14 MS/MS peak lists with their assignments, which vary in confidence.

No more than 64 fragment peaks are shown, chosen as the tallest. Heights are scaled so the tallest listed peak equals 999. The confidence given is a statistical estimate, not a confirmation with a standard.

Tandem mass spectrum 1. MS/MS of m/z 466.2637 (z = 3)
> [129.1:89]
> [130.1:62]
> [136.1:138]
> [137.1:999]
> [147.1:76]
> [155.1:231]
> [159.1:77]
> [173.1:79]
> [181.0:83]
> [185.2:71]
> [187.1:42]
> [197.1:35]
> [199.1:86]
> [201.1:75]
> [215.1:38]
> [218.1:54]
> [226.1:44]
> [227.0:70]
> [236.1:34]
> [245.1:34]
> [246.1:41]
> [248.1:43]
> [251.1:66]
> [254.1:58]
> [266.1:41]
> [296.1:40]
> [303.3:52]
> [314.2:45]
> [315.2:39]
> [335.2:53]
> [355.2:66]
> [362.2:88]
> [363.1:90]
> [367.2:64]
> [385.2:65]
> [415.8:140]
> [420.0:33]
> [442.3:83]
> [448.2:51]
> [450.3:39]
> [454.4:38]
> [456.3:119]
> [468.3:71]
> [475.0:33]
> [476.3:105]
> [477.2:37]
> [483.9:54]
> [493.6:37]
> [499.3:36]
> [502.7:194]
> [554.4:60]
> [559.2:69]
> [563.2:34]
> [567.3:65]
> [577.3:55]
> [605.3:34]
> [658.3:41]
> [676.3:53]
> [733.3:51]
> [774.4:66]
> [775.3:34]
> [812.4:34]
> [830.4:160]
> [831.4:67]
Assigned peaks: 137.1 -> y1-H2O, 155.1 -> y1, 245.1 -> b2, 254.1 -> y2, 355.2 -> y3, 415.8 -> y8^2, 450.3 -> y4-H2O, 456.3 -> b9-H2O^2, 468.3 -> y4, 567.3 -> b5, 605.3 -> y5, 676.3 -> y6, 733.3 -> y7, 830.4 -> y8, 831.4 -> y8 isotope
Suggested sequence: EDSVK[Label:13C(6)15N(2)]PGAHLTVK[Label:13C(6)15N(2)]
P(correct): 0.99
Protein's organism: Homo sapiens; Measured neutral mass: 1395.769 Da

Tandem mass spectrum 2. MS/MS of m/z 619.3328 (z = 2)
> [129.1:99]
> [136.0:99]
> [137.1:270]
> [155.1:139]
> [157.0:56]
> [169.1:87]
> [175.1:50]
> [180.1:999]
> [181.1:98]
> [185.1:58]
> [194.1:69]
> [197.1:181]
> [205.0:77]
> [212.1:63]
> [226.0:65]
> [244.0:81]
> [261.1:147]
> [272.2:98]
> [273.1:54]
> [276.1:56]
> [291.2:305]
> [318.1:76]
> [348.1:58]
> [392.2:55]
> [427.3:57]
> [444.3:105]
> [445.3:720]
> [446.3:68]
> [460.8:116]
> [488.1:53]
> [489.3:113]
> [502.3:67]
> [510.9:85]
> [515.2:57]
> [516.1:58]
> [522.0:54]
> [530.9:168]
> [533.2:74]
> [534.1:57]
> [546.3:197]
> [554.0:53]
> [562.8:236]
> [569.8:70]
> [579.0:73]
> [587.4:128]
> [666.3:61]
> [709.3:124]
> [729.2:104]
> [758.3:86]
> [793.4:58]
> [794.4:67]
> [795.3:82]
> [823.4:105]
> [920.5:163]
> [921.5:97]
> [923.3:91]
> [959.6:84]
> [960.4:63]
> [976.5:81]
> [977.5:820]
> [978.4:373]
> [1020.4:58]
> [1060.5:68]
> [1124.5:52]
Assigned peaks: 136.0 -> Y immonium, 137.1 -> y1-H2O, 155.1 -> y1, 244.0 -> b2-NH3, 261.1 -> b2, 291.2 -> y2, 318.1 -> b3, 348.1 -> y3, 427.3 -> y4-H2O, 445.3 -> y4, 446.3 -> y4 isotope, 460.8 -> y8^2, 489.3 -> y9^2, 546.3 -> y5, 562.8 -> y10^2, 709.3 -> y6, 793.4 -> b7, 823.4 -> y7, 920.5 -> y8, 921.5 -> y8 isotope, 959.6 -> y9-H2O, 977.5 -> y9, 978.4 -> y9 isotope, 1124.5 -> y10
Suggested sequence: IM[Oxidation]GPNYTPGK[Label:13C(6)15N(2)]K[Label:13C(6)15N(2)]
P(correct): 0.99
Protein's organism: Homo sapiens; Measured neutral mass: 1236.651 Da

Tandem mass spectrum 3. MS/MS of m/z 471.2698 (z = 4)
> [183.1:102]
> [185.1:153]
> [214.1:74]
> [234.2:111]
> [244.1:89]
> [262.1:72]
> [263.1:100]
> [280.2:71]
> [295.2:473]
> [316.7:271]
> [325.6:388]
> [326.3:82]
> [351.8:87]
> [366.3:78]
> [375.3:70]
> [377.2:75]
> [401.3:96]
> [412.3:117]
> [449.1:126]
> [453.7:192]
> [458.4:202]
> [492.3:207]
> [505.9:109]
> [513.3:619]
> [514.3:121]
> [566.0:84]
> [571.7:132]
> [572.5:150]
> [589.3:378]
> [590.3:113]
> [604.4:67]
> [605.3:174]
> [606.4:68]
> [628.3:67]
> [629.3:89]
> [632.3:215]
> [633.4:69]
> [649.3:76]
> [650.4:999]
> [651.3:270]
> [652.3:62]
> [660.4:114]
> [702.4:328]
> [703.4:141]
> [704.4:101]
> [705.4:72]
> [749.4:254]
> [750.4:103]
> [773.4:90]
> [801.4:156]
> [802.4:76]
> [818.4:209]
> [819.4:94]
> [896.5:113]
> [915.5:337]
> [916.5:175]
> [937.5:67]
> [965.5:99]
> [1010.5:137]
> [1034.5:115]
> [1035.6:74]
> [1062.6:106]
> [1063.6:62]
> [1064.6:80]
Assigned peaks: 185.1 -> y1, 280.2 -> y2-H2O, 325.6 -> y5^2, 375.3 -> y6^2, 412.3 -> y3, 505.9 -> y8^2, 513.3 -> y4, 514.3 -> y4 isotope, 604.4 -> y15^3, 632.3 -> y5-H2O or a6, 650.4 -> y5, 651.3 -> y5 isotope, 660.4 -> b6, 749.4 -> y6, 750.4 -> y6 isotope, 773.4 -> b7, 801.4 -> y13^2, 896.5 -> y7, 1010.5 -> y8
Suggested sequence: APIR[Label:13C(6)15N(4)]PDIVNFVHTNLR[Label:13C(6)15N(4)]
P(correct): 0.99
Protein's organism: Homo sapiens; Measured neutral mass: 1881.050 Da

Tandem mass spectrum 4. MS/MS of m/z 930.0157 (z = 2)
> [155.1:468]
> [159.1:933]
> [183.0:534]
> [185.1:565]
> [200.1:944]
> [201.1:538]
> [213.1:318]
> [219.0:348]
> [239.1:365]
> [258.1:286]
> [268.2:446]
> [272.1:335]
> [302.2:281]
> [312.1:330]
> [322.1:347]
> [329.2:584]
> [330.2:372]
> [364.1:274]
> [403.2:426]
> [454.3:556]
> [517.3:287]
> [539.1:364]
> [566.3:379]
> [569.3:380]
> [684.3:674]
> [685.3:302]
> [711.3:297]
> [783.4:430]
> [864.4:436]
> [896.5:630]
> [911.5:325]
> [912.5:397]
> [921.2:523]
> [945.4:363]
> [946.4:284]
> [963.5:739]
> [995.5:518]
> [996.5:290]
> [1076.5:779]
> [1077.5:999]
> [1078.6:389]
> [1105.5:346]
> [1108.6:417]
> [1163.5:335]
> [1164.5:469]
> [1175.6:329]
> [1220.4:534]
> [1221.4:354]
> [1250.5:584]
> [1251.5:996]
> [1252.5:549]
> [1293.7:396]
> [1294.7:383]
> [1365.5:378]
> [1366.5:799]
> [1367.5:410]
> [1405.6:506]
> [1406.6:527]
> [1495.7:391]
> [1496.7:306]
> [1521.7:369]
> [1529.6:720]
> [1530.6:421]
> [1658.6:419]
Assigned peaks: 155.1 -> y1, 159.1 -> W immonium, 268.2 -> y2, 364.1 -> b3, 454.3 -> y3, 566.3 -> b5, 569.3 -> y4, 684.3 -> y5, 685.3 -> y5 isotope, 783.4 -> y6, 864.4 -> b8, 896.5 -> y7, 921.2 -> p-H2O^2, 963.5 -> b9, 995.5 -> y8, 996.5 -> y8 isotope, 1076.5 -> b10, 1108.6 -> y9, 1175.6 -> b11, 1293.7 -> y11, 1294.7 -> y11 isotope, 1405.6 -> b13, 1406.6 -> b13 isotope, 1495.7 -> y13, 1496.7 -> y13 isotope
Suggested sequence: K[Label:13C(6)15N(2)]VQSDGQIVLVDDWIK[Label:13C(6)15N(2)]
P(correct): 0.99
Protein's organism: Homo sapiens; Measured neutral mass: 1858.017 Da

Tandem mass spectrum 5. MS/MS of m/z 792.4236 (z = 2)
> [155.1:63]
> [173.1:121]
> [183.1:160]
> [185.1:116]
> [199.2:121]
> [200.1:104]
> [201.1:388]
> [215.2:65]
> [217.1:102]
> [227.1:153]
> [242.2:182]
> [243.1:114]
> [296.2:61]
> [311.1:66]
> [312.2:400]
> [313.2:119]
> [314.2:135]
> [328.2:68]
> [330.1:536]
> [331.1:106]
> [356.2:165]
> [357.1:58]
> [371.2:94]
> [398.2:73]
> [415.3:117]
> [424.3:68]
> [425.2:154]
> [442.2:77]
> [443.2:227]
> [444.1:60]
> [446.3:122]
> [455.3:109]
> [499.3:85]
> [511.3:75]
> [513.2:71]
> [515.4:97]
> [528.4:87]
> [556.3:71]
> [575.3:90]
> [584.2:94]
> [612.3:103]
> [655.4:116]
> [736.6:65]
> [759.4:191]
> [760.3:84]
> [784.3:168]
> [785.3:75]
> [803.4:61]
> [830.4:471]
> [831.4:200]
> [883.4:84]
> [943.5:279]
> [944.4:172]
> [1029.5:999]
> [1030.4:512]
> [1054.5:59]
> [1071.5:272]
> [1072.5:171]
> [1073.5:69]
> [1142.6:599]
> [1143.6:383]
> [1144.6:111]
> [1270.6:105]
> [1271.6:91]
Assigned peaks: 173.1 -> a2, 183.1 -> b2-H2O, 185.1 -> y1, 201.1 -> b2, 314.2 -> y2 or b3, 371.2 -> y3, 424.3 -> b4-H2O, 425.2 -> b4-NH3, 442.2 -> b4, 499.3 -> y4, 513.2 -> b5, 612.3 -> y5, 759.4 -> y6, 760.3 -> y6 isotope, 830.4 -> y7, 831.4 -> y7 isotope, 943.5 -> y8, 944.4 -> y8 isotope, 1054.5 -> y9-NH3, 1071.5 -> y9, 1072.5 -> y9 isotope, 1142.6 -> y10, 1143.6 -> y10 isotope, 1270.6 -> y11 or b12
Suggested sequence: AELQAQIAFLQGER[Label:13C(6)15N(4)]
P(correct): 0.90
Not ruled out: AELQAQIAFLQEGR[Label:13C(6)15N(4)] - 0.10
These differ by one swap of neighbours.
Protein's organism: Homo sapiens; Measured neutral mass: 1582.833 Da

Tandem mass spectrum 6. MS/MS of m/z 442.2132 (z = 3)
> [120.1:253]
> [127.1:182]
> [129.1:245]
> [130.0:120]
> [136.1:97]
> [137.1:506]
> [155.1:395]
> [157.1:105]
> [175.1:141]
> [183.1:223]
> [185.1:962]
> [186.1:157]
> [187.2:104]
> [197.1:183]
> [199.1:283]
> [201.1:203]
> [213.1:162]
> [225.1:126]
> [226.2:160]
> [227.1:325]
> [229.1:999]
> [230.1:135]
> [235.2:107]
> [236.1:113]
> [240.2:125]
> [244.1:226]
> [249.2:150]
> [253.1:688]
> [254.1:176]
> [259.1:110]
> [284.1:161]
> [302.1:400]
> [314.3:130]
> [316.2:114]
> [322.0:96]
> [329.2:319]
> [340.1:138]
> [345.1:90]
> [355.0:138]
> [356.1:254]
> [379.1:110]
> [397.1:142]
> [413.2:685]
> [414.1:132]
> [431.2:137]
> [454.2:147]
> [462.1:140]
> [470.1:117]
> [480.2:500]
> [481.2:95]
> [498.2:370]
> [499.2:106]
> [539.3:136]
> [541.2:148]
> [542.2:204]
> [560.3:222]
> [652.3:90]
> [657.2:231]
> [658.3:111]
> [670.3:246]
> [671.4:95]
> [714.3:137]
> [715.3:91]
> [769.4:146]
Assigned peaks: 120.1 -> F immonium, 127.1 -> b2^2, 137.1 -> y1-H2O, 155.1 -> y1, 199.1 -> b4^2, 253.1 -> b2, 302.1 -> y2, 322.0 -> b3-H2O, 329.2 -> y5^2, 340.1 -> b3, 379.1 -> b4-H2O, 397.1 -> b4, 413.2 -> y3-H2O, 414.1 -> y3-H2O isotope, 431.2 -> y3, 480.2 -> b5-H2O, 481.2 -> b5-H2O isotope, 498.2 -> b5, 499.2 -> b5 isotope, 542.2 -> y4-H2O, 560.3 -> y4, 657.2 -> y5, 658.3 -> y5 isotope, 714.3 -> y6
Suggested sequence: DHSGTLGPEEFK[Label:13C(6)15N(2)]
P(correct): 0.99
Protein's organism: Homo sapiens; Measured neutral mass: 1323.618 Da

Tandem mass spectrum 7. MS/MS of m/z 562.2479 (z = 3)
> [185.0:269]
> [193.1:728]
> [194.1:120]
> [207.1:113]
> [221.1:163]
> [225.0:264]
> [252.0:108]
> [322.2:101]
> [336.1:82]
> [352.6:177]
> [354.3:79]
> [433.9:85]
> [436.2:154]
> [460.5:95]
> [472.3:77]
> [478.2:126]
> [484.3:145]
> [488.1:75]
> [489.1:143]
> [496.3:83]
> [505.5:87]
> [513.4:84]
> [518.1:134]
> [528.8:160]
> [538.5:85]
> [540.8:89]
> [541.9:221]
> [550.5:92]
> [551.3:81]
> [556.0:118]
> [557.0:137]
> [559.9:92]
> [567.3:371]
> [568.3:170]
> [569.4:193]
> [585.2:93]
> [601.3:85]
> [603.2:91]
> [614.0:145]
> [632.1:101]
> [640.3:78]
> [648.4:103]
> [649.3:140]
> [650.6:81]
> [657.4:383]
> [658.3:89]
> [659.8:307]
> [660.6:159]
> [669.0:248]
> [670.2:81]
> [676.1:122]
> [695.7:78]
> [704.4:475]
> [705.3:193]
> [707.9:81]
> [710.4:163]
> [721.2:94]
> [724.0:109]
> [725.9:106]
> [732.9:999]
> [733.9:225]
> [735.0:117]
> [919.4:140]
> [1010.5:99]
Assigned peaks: 185.0 -> y1, 207.1 -> a2, 322.2 -> y2, 354.3 -> b3-H2O, 436.2 -> y3, 460.5 -> y7^2, 488.1 -> a5, 541.9 -> y8^2, 559.9 -> b10^2, 567.3 -> y4, 568.3 -> y4 isotope, 585.2 -> y9^2 or b6-H2O, 603.2 -> b6, 614.0 -> y10^2, 657.4 -> y11^2, 704.4 -> y5, 705.3 -> y5 isotope, 725.9 -> y12^2, 919.4 -> y7
Suggested sequence: FSHSGSYSQHMNHR[Label:13C(6)15N(4)]
P(correct): 0.99
Measured neutral mass: 1683.722 Da

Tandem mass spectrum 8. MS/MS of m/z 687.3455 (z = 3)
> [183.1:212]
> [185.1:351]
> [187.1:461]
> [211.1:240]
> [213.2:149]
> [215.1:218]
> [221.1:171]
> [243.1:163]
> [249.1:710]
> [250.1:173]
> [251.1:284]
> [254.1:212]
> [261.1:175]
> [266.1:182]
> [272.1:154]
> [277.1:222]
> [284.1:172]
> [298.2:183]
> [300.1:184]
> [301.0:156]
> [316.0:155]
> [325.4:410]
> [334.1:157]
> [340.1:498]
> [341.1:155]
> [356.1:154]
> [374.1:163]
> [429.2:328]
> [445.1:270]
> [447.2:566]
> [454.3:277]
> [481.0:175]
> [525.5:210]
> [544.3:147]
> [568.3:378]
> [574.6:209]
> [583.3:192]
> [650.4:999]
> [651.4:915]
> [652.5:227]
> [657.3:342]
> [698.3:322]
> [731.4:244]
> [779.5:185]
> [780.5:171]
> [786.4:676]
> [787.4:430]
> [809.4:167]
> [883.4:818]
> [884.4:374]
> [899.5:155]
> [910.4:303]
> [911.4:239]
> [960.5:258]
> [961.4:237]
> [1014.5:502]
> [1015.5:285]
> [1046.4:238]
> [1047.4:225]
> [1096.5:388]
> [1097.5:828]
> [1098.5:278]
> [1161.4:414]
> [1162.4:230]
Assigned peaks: 254.1 -> y2, 266.1 -> b2-H2O, 284.1 -> b2, 325.4 -> y3, 429.2 -> b3-H2O, 447.2 -> b3, 454.3 -> y4, 544.3 -> b4, 583.3 -> y5, 657.3 -> b5, 698.3 -> y6, 786.4 -> b6, 787.4 -> b6 isotope, 809.4 -> y7-NH3, 883.4 -> y8, 884.4 -> y8 isotope, 899.5 -> b7, 1014.5 -> b8, 1015.5 -> b8 isotope, 1046.4 -> y9, 1161.4 -> y10, 1162.4 -> y10 isotope
Suggested sequence: K[Label:13C(6)15N(2)]FYPLEIDYGQDEEAVK[Label:13C(6)15N(2)]
P(correct): 0.99
Protein's organism: Homo sapiens; Measured neutral mass: 2059.015 Da

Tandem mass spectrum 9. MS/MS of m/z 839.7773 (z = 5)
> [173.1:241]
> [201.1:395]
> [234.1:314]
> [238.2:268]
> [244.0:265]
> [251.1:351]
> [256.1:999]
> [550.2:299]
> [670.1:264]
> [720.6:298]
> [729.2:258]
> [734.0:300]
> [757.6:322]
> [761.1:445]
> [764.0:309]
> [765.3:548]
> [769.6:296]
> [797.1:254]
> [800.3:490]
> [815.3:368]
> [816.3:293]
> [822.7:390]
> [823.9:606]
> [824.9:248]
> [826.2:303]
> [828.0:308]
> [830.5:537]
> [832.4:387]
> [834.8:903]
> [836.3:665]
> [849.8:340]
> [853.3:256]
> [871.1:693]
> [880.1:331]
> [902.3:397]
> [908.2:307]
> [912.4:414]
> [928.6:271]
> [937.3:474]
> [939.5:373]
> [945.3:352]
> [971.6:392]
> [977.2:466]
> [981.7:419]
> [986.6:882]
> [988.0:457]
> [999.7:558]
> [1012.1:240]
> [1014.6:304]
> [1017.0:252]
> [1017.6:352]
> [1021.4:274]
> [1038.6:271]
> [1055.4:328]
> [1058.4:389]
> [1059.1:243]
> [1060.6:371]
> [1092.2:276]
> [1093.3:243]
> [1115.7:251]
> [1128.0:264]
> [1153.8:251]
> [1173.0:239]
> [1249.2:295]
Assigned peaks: none
Suggested sequence: unidentified
Measured neutral mass: 4193.850 Da

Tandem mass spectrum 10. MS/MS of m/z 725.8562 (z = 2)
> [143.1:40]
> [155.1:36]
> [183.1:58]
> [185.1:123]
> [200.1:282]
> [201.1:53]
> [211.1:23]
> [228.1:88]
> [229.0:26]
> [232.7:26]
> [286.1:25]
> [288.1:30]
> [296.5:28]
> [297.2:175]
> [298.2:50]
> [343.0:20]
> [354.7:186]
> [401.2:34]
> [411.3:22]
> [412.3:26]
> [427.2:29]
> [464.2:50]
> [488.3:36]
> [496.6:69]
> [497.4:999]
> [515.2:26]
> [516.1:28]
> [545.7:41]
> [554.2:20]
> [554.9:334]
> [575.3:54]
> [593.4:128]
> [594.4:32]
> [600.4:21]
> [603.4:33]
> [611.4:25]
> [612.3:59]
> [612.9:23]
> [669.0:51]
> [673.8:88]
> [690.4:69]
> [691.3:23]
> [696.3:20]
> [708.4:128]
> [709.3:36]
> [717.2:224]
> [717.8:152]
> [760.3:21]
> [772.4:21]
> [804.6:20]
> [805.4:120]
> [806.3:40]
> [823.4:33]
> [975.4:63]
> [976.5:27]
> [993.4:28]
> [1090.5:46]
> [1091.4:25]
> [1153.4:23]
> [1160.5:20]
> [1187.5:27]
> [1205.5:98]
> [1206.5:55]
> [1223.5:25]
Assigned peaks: 185.1 -> y1, 200.1 -> a2, 211.1 -> b2-NH3, 228.1 -> b2, 298.2 -> y2, 343.0 -> b3, 412.3 -> y6^2, 464.2 -> y3, 497.4 -> y8^2, 515.2 -> b5, 554.9 -> y9^2, 575.3 -> y4-H2O, 593.4 -> y4, 594.4 -> y4 isotope, 612.3 -> y10^2, 669.0 -> y11^2, 690.4 -> y5-H2O, 708.4 -> y5, 709.3 -> y5 isotope, 717.8 -> p-NH3^2, 805.4 -> y6-H2O, 823.4 -> y6, 975.4 -> y8-H2O, 993.4 -> y8, 1090.5 -> y9-H2O, 1153.4 -> b10, 1205.5 -> y10-H2O, 1223.5 -> y10
Suggested sequence: NLDDGIDDER[Label:13C(6)15N(4)]LR[Label:13C(6)15N(4)]
P(correct): 0.99
Measured neutral mass: 1449.698 Da

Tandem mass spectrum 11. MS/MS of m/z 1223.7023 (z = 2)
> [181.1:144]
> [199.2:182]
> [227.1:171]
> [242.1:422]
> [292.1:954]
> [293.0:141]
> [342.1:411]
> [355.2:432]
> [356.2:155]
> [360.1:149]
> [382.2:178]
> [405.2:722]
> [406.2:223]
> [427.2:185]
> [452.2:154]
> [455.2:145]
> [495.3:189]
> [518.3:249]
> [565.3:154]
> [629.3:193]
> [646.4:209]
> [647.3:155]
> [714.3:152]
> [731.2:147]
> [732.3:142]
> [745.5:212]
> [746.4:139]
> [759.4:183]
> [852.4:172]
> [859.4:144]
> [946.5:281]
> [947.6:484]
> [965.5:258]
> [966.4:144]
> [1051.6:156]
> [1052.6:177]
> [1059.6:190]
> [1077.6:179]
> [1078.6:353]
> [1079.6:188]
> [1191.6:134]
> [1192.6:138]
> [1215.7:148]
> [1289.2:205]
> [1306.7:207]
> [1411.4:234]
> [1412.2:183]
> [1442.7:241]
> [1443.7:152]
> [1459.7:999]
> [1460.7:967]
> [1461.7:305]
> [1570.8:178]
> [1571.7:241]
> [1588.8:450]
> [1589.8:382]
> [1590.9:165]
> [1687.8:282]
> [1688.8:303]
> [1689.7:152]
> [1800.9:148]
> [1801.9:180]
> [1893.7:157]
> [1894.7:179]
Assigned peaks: 292.1 -> b2, 382.2 -> y3, 405.2 -> b3, 406.2 -> b3 isotope, 495.3 -> y4, 518.3 -> b4, 629.3 -> b5-NH3, 646.4 -> b5, 745.5 -> y6, 759.4 -> b6, 859.4 -> y7, 946.5 -> y8, 965.5 -> y17^2, 1059.6 -> y9, 1078.6 -> y19^2, 1215.7 -> y11, 1442.7 -> y13-NH3, 1443.7 -> y13-NH3 isotope, 1459.7 -> y13, 1460.7 -> y13 isotope, 1570.8 -> b14-NH3, 1571.7 -> y14-NH3, 1588.8 -> y14, 1589.8 -> y14 isotope, 1687.8 -> y15, 1688.8 -> y15 isotope, 1800.9 -> y16, 1801.9 -> y16 isotope
Suggested sequence: YQLLQLVEPFGVISNHLILNK[Label:13C(6)15N(2)]
P(correct): 0.99
Protein's organism: Homo sapiens; Measured neutral mass: 2445.390 Da

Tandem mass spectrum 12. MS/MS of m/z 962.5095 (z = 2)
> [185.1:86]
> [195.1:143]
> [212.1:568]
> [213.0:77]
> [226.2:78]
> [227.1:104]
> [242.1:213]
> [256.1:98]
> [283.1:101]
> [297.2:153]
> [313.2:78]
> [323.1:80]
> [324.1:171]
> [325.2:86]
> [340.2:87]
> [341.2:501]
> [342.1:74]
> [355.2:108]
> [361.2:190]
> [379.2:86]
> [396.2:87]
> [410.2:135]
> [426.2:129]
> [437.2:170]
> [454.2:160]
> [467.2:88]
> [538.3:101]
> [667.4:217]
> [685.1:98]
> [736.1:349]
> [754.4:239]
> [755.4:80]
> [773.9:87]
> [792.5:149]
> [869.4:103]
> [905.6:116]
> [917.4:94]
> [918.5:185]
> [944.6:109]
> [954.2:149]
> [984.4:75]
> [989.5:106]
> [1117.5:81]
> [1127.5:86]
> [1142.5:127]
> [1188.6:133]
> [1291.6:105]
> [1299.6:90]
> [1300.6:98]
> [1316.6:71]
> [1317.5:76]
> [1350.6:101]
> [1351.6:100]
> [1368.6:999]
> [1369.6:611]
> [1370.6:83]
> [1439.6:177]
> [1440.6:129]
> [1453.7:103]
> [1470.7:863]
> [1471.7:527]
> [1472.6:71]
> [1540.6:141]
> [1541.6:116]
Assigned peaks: 195.1 -> b2-NH3, 212.1 -> b2, 313.2 -> a3, 323.1 -> b3-H2O, 324.1 -> b3-NH3, 341.2 -> b3, 379.2 -> y3-NH3, 396.2 -> y3, 426.2 -> a4, 437.2 -> b4-NH3, 454.2 -> b4, 736.1 -> y13^2, 792.5 -> y14^2, 905.6 -> y16^2, 917.4 -> b9-H2O, 918.5 -> y7, 989.5 -> y8, 1117.5 -> y9 or b11-NH3, 1188.6 -> y10, 1453.7 -> y13-NH3, 1470.7 -> y13, 1471.7 -> y13 isotope
Suggested sequence: NPELPNAAQAQK[Label:13C(6)15N(2)]EEQLK[Label:13C(6)15N(2)]
P(correct): 0.99
Protein's organism: Homo sapiens; Measured neutral mass: 1923.004 Da

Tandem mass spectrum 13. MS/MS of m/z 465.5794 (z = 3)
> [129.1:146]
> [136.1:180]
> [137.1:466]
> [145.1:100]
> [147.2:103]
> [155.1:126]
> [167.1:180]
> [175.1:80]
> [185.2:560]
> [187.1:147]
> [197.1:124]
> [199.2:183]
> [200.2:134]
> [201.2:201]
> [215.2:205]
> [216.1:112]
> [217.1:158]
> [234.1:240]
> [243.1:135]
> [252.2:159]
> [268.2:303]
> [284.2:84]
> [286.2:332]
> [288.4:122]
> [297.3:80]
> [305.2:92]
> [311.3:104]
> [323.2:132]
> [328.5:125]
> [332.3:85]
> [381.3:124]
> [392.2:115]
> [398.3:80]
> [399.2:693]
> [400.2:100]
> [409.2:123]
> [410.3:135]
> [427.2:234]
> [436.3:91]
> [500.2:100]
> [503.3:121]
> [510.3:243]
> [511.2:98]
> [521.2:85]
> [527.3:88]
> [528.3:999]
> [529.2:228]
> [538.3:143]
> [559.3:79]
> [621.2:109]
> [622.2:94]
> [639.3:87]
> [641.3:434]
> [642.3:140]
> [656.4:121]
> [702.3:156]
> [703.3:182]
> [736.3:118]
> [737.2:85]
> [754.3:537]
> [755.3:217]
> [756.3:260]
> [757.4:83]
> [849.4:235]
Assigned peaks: 167.1 -> y1-H2O, 185.2 -> y1, 268.2 -> y2-H2O, 286.2 -> y2, 305.2 -> b3-H2O, 311.3 -> b6-H2O^2, 323.2 -> b3, 392.2 -> b4-H2O, 399.2 -> y3, 400.2 -> y3 isotope, 410.3 -> b4, 510.3 -> y4-H2O or a5, 521.2 -> b5-NH3, 528.3 -> y4, 529.2 -> y4 isotope, 538.3 -> b5, 639.3 -> b6, 641.3 -> y5, 642.3 -> y5 isotope, 736.3 -> b7-H2O, 754.3 -> b7, 755.3 -> b7 isotope, 756.3 -> y6, 757.4 -> y6 isotope, 849.4 -> b8-H2O
Suggested sequence: K[Label:13C(6)15N(2)]GESQTDIEITR[Label:13C(6)15N(4)]
P(correct): 0.99
Protein's organism: Homo sapiens; Measured neutral mass: 1393.716 Da

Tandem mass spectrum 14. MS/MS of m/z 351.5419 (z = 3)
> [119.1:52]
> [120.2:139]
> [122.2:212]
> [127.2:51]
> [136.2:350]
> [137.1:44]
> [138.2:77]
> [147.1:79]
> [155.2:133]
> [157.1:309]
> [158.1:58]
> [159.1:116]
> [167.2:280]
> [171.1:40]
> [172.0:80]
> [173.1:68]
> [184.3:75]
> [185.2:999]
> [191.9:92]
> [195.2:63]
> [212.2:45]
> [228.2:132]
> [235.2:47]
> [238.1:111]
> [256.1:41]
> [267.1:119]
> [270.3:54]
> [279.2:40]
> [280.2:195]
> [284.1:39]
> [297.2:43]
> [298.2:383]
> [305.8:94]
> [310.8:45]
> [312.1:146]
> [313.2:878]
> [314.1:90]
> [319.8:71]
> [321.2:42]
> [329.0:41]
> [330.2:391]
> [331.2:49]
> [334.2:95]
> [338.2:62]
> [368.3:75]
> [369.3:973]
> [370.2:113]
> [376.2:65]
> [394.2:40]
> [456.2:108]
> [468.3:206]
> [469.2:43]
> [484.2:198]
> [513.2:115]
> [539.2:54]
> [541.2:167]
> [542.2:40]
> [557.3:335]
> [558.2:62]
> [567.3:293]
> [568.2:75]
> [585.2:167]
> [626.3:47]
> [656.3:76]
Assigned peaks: 136.2 -> Y immonium, 167.2 -> y1-H2O, 185.2 -> y1, 280.2 -> y2-H2O, 298.2 -> y2, 312.1 -> b2-H2O, 330.2 -> b2, 369.3 -> y3, 370.2 -> y3 isotope, 468.3 -> y4, 469.2 -> y4 isotope, 484.2 -> b4, 567.3 -> b5-H2O, 585.2 -> b5, 626.3 -> y6
Suggested sequence: YR[Label:13C(6)15N(4)]PGTVALR[Label:13C(6)15N(4)]
P(correct): 0.99
Measured neutral mass: 1051.604 Da

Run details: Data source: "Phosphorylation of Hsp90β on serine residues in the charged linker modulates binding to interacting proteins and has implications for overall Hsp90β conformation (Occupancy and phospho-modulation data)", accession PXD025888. Sample species: Homo sapiens. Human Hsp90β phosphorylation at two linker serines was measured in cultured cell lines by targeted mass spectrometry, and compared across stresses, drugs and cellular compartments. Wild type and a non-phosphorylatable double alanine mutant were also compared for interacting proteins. Instrument for these spectra: Orbitrap Fusion. Fragment masses are of low resolution, good to about 0.5 m/z.